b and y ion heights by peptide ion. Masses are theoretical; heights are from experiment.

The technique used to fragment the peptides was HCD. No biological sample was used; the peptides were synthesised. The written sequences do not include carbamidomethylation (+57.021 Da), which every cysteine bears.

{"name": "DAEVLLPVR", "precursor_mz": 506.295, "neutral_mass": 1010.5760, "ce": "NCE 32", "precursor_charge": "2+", "peakList": [[175.119,10,"y1"],[187.071,45,"b2"],[316.114,60,"b3"],[371.240,47,"y3"],[415.182,14,"b4"],[484.324,50,"y4"],[528.266,4,"b5"],[597.408,100,"y5"],[696.477,52,"y6"],[825.519,21,"y7"]]}

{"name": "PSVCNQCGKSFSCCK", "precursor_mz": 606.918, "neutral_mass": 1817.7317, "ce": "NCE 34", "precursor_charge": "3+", "peakList": [[147.113,94,"y1"],[185.092,70,"b2"],[284.160,12,"b3"],[307.143,56,"y2"],[444.191,10,"b4"],[467.174,39,"y3"],[487.215,6,"y8²⁺"],[554.206,58,"y4"],[558.234,11,"b5"],[567.230,13,"y9²⁺"],[631.260,6,"y10²⁺"],[686.293,7,"b6"],[688.281,28,"y11²⁺"],[701.275,38,"y5"],[768.297,97,"y12²⁺"],[788.307,100,"y6"],[817.831,40,"y13²⁺"],[861.347,84,"y14²⁺"],[916.402,15,"y7"],[973.423,48,"y8"],[1133.454,37,"y9"],[1261.512,9,"y10"],[1375.555,15,"y11"]]}

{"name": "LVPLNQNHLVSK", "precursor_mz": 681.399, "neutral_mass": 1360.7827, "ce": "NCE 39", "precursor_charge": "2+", "peakList": [[147.113,36,"y1"],[213.160,26,"b2"],[234.145,100,"y2"],[333.213,37,"y3"],[446.297,18,"y4"],[458.754,4,"b8²⁺"],[470.254,13,"y8²⁺"],[526.796,10,"y9²⁺"],[575.322,38,"y10²⁺"],[583.356,27,"y5"],[697.399,23,"y6"],[825.458,11,"y7"],[916.500,32,"b8"],[939.501,54,"y8"],[1052.585,22,"y9"],[1149.637,30,"y10"]]}

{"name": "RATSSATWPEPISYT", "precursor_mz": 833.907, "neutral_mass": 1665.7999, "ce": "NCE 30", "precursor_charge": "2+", "peakList": [[120.066,3,"y1"],[283.129,17,"y2"],[370.161,6,"y3"],[416.225,2,"b4"],[431.214,3,"b8²⁺"],[479.741,3,"b9²⁺"],[503.257,2,"b5"],[544.262,3,"b10²⁺"],[574.294,8,"b6"],[580.298,45,"y5"],[592.788,10,"b11²⁺"],[649.330,1,"b12²⁺"],[675.342,29,"b7"],[692.846,2,"b13²⁺"],[709.340,1,"y6"],[774.378,1,"b14²⁺"],[806.393,16,"y7"],[861.421,98,"b8"],[958.474,3,"b9"],[992.472,5,"y8"],[1087.517,100,"b10"],[1093.520,1,"y9"],[1184.569,1,"b11"],[1297.654,22,"b12"],[1384.686,11,"b13"]]}

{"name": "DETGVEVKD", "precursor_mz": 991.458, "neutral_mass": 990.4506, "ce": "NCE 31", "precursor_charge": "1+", "peakList": [[245.077,21,"b2"],[262.140,57,"y2"],[346.124,22,"b3"],[361.208,50,"y3"],[403.146,66,"b4"],[490.251,57,"y4"],[502.214,81,"b5"],[589.319,10,"y5"],[631.257,100,"b6"],[646.341,18,"y6"],[730.325,33,"b7"],[747.388,36,"y7"],[876.431,22,"y8"]]}

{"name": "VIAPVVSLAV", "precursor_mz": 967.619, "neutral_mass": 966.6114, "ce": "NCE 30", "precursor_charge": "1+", "peakList": [[189.123,11,"y2"],[213.160,37,"b2"],[284.197,46,"b3"],[302.207,5,"y3"],[381.250,58,"b4"],[389.239,7,"y4"],[480.318,100,"b5"],[488.308,14,"y5"],[579.386,65,"b6"],[666.419,67,"b7"],[684.429,65,"y7"],[755.466,17,"y8"],[779.503,27,"b8"],[850.540,10,"b9"]]}

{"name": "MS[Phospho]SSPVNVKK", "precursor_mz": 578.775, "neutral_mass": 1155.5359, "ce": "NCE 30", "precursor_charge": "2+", "peakList": [[147.113,27,"y1"],[275.208,26,"y2"],[299.046,12,"b2"],[342.724,20,"y6²⁺"],[374.276,6,"y3"],[386.240,10,"y7²⁺"],[429.756,5,"y8²⁺"],[473.110,3,"b4"],[488.319,15,"y4"],[513.255,5,"y9²⁺"],[587.388,5,"y5"],[669.231,3,"b6"],[684.440,100,"y6"],[771.472,37,"y7"],[858.504,30,"y8"],[1025.503,8,"y9"]]}

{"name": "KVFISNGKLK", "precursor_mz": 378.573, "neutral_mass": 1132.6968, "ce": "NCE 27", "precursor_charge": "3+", "peakList": [[147.113,70,"y1"],[228.171,7,"b2"],[260.197,54,"y2"],[280.182,6,"y5²⁺"],[323.698,9,"y6²⁺"],[375.239,46,"b3"],[380.240,7,"y7²⁺"],[388.292,50,"y3"],[445.313,57,"y4"],[453.774,26,"y8²⁺"],[488.323,30,"b4"],[559.356,44,"y5"],[575.355,6,"b5"],[646.388,100,"y6"],[759.472,31,"y7"],[906.541,6,"y8"]]}

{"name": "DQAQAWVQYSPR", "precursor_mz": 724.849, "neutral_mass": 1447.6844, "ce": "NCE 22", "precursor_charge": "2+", "peakList": [[175.119,1,"y1"],[244.093,60,"b2"],[272.172,36,"y2"],[315.130,36,"b3"],[359.204,51,"y3"],[443.188,26,"b4"],[514.226,46,"b5"],[522.267,29,"y4"],[567.788,5,"y9²⁺"],[603.307,17,"y10²⁺"],[650.326,63,"y5"],[667.336,3,"y11²⁺"],[700.305,28,"b6"],[749.394,67,"y6"],[799.373,21,"b7"],[927.432,8,"b8"],[935.473,100,"y7"],[1006.510,91,"y8"],[1090.495,19,"b9"],[1134.569,43,"y9"],[1177.527,12,"b10"],[1205.606,40,"y10"]]}

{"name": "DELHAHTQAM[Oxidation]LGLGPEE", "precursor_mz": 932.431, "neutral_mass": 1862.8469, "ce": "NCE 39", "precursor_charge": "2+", "peakList": [[148.060,8,"y1"],[245.077,24,"b2"],[277.103,14,"y2"],[358.161,5,"b3"],[374.156,100,"y3"],[431.177,42,"y4"],[466.715,29,"b8²⁺"],[495.220,51,"b4"],[502.233,76,"b9²⁺"],[544.261,4,"y5"],[566.257,68,"b5"],[575.751,43,"b10²⁺"],[660.804,8,"b12²⁺"],[703.316,33,"b6"],[804.363,22,"b7"],[932.439,37,"y9"],[1003.459,36,"b9"],[1150.495,9,"b10"]]}

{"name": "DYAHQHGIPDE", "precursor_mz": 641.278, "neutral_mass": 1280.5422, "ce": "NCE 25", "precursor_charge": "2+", "peakList": [[263.087,5,"y2"],[360.140,100,"y3"],[405.170,2,"b7²⁺"],[461.712,9,"b8²⁺"],[502.233,5,"y9²⁺"],[510.238,2,"b9²⁺"],[567.752,10,"b10²⁺"],[583.765,2,"y10²⁺"],[752.311,3,"b6"],[809.333,8,"b7"],[922.417,79,"b8"]]}

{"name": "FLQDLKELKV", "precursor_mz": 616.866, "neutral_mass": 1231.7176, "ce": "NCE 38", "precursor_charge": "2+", "peakList": [[118.086,30,"y1"],[246.181,100,"y2"],[261.160,84,"b2"],[359.265,34,"y3"],[389.218,17,"b3"],[486.790,8,"y8²⁺"],[488.308,34,"y4"],[504.245,43,"b4"],[543.332,10,"y9²⁺"],[616.403,53,"y5"],[617.329,43,"b5"],[729.487,42,"y6"],[844.514,54,"y7"],[874.467,45,"b7"],[972.572,51,"y8"],[987.551,12,"b8"],[1085.656,12,"y9"]]}

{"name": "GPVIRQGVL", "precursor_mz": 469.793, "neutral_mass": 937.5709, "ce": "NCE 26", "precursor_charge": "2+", "peakList": [[132.102,37,"y1"],[155.081,50,"b2"],[231.170,8,"y2"],[254.150,35,"b3"],[262.171,1,"b5²⁺"],[288.192,1,"y3"],[326.200,3,"b6²⁺"],[354.711,12,"b7²⁺"],[367.234,5,"b4"],[392.756,2,"y7²⁺"],[404.245,36,"b8²⁺"],[416.250,5,"y4"],[441.282,19,"y8²⁺"],[523.335,17,"b5"],[572.352,50,"y5"],[651.394,10,"b6"],[685.436,100,"y6"],[708.415,28,"b7"],[784.504,58,"y7"],[807.484,58,"b8"]]}

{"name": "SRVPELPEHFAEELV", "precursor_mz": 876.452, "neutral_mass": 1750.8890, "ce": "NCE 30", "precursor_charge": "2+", "peakList": [[118.086,2,"y1"],[231.170,4,"y2"],[244.140,6,"b2"],[343.209,10,"b3"],[390.224,1,"b7²⁺"],[489.255,1,"y4"],[523.275,49,"b9²⁺"],[569.304,15,"b5"],[596.809,36,"b10²⁺"],[632.328,36,"b11²⁺"],[682.388,37,"b6"],[696.849,53,"b12²⁺"],[707.361,2,"y6"],[761.370,100,"b13²⁺"],[779.441,3,"b7"],[817.912,30,"b14²⁺"],[844.420,5,"y7"],[908.484,25,"b8"],[1045.542,17,"b9"],[1070.515,7,"y9"],[1183.599,1,"y10"],[1192.611,5,"b10"],[1263.648,3,"b11"],[1392.691,2,"b12"],[1409.695,2,"y12"],[1521.733,2,"b13"]]}